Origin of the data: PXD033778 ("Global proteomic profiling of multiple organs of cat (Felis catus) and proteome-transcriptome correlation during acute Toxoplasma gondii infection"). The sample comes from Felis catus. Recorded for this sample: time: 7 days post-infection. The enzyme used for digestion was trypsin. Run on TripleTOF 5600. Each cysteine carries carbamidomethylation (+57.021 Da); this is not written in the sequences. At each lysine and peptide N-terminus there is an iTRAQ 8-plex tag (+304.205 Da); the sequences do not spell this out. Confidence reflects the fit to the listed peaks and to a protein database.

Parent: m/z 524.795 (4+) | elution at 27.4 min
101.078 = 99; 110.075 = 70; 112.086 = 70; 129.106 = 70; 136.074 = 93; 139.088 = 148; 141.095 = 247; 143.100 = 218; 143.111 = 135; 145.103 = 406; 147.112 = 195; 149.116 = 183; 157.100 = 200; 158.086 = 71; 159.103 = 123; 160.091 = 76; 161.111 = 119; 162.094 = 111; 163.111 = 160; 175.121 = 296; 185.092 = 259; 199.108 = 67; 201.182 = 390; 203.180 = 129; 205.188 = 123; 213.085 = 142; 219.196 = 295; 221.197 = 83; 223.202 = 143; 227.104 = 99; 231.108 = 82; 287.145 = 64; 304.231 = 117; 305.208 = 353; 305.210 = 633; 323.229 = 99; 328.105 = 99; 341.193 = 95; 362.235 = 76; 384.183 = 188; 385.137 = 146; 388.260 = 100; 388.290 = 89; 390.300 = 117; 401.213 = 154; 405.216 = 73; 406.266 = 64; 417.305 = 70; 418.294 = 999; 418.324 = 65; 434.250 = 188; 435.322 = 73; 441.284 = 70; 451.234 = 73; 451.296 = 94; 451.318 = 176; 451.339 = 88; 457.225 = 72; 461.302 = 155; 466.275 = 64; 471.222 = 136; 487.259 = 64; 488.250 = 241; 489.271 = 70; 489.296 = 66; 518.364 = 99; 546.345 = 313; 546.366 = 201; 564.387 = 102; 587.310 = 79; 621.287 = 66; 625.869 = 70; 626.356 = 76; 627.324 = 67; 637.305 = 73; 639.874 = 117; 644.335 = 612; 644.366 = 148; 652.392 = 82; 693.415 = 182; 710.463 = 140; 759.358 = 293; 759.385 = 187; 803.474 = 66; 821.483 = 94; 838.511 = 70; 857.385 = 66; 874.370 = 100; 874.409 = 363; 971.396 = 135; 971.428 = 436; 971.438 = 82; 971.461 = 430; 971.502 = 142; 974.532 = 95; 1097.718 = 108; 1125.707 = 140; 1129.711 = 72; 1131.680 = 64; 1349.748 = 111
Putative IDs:
1. IQFKPDDGVSPER: 0.99
Modifications: only the fixed ones
Molecular formula: C79[13C]14H150N24[15N]2O28
Theoretical neutral mass: 2095.1523 Da
Bond coverage: 11 of 12
From protein: K Homology domain-containing protein (FUBP3, A0ABI8APQ5)
Observed mass: 2095.151 Da
Order not fixed by the main ion series: P11-E12
Assigned peaks: 112.086 (immonium R-NH3), 175.121 (y(1)+), 305.210 (tag ion), 384.183 (y(3)-NH3+), 390.300 (a(1)+), 401.213 (y(3)+), 418.294 (b(1)+), 471.222 (y(4)-NH3+), 488.250 (y(4)+), 518.364 (a(2)+), 546.345 (b(2)+), 587.310 (y(5)+), 644.335 (y(6)+), 693.415 (b(3)+), 759.358 (y(7)+), 874.370 (y(8)+), 971.438 (y(9)+), 1097.718 (a(4)+), 1125.707 (b(4)+)